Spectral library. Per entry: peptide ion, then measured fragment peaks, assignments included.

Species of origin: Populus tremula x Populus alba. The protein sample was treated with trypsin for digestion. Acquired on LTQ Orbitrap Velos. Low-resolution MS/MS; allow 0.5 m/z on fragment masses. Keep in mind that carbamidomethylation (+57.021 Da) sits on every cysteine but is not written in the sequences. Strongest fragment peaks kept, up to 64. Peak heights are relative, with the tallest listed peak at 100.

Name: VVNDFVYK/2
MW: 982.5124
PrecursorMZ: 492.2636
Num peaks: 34
171.09 17 a2
172.17 1
199.13 21 b2
200.13 2
214.20 1
310.19 3 y2
313.21 2
403.01 1
428.45 1
442.97 1
446.39 1
474.47 2
478.06 2
479.33 2
481.16 1
482.45 2
483.67 4
556.43 2
600.39 1
609.45 3
618.42 3
623.52 1
637.45 4
657.43 1
665.86 1
671.44 6 y5
672.53 2 y5 13C
674.65 4 b6
675.51 1 b6 13C
785.50 100 y6
786.48 37 y6 13C
837.55 1
884.57 5 y7
885.63 3 y7 13C
ID confidence: firm, 99%

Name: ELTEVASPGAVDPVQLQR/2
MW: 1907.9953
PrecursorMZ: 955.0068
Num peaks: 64
416.36 2 y3
437.28 2
524.28 2
526.35 2 y4-H2O
527.31 2
542.40 2
544.29 9 y4 or a5
554.28 7 b5-H2O
572.45 3 b5
613.37 3
625.36 8 b6-H2O
637.35 2
641.35 3
643.29 6
644.46 2
685.44 3
694.45 5
712.40 25 b7-H2O
713.42 6
730.42 13 b7
740.48 42 y6
741.61 8 y6 13C
751.71 2
809.59 2
810.64 2
818.84 2
847.67 5
848.62 3
855.50 22 y7
856.59 9 y7 13C
868.92 4
884.40 3 b9
919.62 4
922.79 5
927.41 2
936.99 29
937.70 15 y8-NH3 or b10-H2O
938.59 3
1025.61 2 y9
1026.80 2
1036.61 6 b11-H2O
1037.79 3 b11-H2O 13C
1054.65 11 b11
1055.62 4 b11 13C
1082.66 6 y10
1083.72 2 y10 13C
1151.67 2 b12-H2O
1162.87 2
1169.68 6 b12
1170.67 4 b12 13C
1179.75 100 y11
1180.72 35 y11 13C
1266.80 32 y12
1267.77 21 y12 13C
1319.78 3 y13-H2O
1337.84 12 y13
1338.86 9 y13 13C
1359.78 2
1365.79 4 b14
1366.83 4 b14 13C
1493.96 5 b15
1494.88 2 b15 13C
1607.01 4 b16
1734.98 4 b17
ID confidence: firm, 99%